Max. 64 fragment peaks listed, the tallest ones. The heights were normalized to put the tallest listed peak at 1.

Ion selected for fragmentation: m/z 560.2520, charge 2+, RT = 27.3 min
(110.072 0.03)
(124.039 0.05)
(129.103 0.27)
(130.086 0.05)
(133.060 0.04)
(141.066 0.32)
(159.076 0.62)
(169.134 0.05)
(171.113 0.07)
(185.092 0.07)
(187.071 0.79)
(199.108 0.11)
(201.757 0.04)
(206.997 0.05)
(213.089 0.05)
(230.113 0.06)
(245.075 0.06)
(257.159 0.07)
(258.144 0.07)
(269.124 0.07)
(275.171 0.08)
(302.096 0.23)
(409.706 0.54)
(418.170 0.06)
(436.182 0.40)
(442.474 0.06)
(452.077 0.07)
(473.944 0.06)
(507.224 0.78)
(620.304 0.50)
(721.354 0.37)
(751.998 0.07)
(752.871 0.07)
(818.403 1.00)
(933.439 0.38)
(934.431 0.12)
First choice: GEDPTIAC[+57.0215]Q[+0.9840]K
ID confidence: almost certain
Close rivals: n/a
PTMs: carbamidomethylation on C8 and deamidation on Q9; Molecular formula: C45H74N12O19S; Calculated monoisotopic mass: 1118.4914 Da; Precursor error: -1.7 ppm; Intensity explained: 81%; Bond coverage: 6 of 9; Protein: N(4)-(beta-N-acetylglucosaminyl)-L-asparaginase (AGA, P20933); Residues: 279-288; Taxon: Homo sapiens; Observed mass: 1118.489 Da
What each peak is:
129.103 y1-H2O
130.086 y1-NH3
159.076 a2
171.113 internal PT-CO
187.071 b2
199.108 internal PT
245.075 internal ED
258.144 y2-H2O
302.096 b3
409.706 y7²⁺
436.182 y3
507.224 y4
620.304 y5
721.354 y6
818.403 y7
933.439 y8

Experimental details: Origin (species): Homo sapiens. The peptides result from digestion with trypsin. Fragmentation used: HCD.